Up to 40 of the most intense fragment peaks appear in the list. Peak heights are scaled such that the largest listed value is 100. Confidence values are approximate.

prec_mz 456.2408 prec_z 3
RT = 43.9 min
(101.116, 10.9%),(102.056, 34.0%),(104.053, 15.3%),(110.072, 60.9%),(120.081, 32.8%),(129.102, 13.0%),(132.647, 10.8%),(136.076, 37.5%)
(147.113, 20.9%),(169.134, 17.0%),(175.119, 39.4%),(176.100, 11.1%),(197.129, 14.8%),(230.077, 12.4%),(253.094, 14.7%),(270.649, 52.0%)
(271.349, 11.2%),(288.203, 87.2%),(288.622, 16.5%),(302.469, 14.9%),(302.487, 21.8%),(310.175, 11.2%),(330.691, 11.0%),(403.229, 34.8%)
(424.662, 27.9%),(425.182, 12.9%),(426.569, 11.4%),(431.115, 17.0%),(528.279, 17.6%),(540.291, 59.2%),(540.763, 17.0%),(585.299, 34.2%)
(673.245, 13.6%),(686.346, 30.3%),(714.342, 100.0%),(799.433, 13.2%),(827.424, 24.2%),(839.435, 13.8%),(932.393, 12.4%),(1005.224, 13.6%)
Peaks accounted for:
175.12	y1 +R
288.20	y2 +L
403.23	y3 +D
540.29	y4 +H
270.65	y4(2+)
839.44	y7 +GEL
528.28	b4
585.30	b5 +G
714.34	b6 +E
827.42	b7 +L
686.35	a6
799.43	a7
253.09	internal-HD
102.06	immonium E
110.07	immonium H
Assignment: (fo)-RTLEGELHDLR, 55%; RT(fo)LEGELHDLR, 15%
Precursor neutral mass: 1365.701 Da

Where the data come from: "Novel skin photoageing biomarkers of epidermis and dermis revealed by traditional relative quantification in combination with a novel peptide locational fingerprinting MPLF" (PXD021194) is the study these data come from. The biological source of the sample is Homo sapiens. Digestion: trypsin. The spectra come from Q Exactive, and fragmentation was by HCD.